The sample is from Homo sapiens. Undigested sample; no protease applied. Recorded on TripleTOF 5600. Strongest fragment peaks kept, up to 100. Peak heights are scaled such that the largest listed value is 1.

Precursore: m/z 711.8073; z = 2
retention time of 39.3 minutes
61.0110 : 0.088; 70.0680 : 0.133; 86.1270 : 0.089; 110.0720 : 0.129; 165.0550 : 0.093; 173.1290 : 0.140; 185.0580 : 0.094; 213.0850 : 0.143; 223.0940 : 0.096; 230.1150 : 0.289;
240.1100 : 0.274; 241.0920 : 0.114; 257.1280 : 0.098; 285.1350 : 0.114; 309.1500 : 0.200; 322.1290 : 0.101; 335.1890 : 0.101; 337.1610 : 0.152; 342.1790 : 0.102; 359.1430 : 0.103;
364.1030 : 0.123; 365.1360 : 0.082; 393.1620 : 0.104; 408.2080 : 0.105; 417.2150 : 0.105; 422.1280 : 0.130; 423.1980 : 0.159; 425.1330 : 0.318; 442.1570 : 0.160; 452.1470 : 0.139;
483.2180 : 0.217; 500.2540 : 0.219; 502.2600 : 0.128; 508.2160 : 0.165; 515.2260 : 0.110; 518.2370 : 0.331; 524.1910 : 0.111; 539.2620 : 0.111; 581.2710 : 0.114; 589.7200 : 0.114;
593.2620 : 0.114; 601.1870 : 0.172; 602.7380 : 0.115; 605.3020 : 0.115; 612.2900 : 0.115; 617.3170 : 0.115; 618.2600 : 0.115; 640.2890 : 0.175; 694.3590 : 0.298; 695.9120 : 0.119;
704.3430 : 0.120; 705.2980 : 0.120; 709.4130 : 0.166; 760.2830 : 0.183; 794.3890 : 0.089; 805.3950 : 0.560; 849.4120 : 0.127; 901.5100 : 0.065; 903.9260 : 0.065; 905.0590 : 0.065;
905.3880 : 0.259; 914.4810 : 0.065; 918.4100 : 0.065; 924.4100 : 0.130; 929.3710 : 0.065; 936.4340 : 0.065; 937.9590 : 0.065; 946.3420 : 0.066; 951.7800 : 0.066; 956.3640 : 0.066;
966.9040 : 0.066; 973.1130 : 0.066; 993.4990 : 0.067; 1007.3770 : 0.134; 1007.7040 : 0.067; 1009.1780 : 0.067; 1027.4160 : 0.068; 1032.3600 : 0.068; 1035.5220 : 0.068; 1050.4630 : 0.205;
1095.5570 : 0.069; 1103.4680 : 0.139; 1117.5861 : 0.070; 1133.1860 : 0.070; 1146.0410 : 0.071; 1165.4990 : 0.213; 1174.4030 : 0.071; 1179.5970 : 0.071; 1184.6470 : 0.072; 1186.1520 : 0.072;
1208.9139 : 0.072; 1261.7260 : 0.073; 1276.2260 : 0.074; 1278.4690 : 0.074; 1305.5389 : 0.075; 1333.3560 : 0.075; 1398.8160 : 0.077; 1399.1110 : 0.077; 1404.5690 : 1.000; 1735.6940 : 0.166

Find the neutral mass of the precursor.
1421.600 Da, found by subtracting 1.00728 from the m/z and multiplying the difference by 2.

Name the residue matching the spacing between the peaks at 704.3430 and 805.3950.
A gap of 101.0520 fits threonine (T), residue mass 101.0477.

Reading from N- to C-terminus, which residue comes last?
Phenylalanine, written F.

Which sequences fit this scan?
QEDNMTSVTNHF (0.99)

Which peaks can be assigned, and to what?
805.3950 -> y7, 518.2370 -> y4, 230.1150 -> a2, 905.3880 -> b8, 1165.4990 -> y10, 1050.4630 -> y9, 601.1870 -> b5-NH3, 110.0720 -> immonium H, 704.3430 -> y6, 617.3170 -> y5, 285.1350 -> y2-H2O, 936.4340 -> y8, 918.4100 -> y8-H2O

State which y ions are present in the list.
y4, y5, y6, y7, y8, y9 and y10.

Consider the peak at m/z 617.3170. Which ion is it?
The signal at m/z 617.3170 corresponds to y5, namely the last 5 residues (VTNHF), charge 1+.

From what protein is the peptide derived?
E3 ubiquitin-protein ligase RAD18 (RAD18, Q9NS91), residues 391 to 402.